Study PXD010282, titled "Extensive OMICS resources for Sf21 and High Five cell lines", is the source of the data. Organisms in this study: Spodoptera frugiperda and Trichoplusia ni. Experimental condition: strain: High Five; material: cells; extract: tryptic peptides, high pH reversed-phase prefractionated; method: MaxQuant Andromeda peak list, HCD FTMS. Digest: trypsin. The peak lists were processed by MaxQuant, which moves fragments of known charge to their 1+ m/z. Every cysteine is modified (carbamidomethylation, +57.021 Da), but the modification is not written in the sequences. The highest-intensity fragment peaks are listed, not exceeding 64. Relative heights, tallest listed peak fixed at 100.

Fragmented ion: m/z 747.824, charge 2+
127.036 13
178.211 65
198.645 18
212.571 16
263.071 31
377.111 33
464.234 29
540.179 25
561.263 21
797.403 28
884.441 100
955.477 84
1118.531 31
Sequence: M[Oxidation]DNYASFSVSETK (confidence 99%)
Molecular formula: C63H95N15O25S
Calculated mass: 1493.6344 Da
Residues the ladder does not order: M1-D2, F7-V9, S10-K13
Ion assignments:
m/z 263.071: b2
m/z 377.111: b3
m/z 464.234: y4
m/z 540.179: b4
m/z 797.403: y7
m/z 884.441: y8
m/z 955.477: y9
m/z 1118.531: y10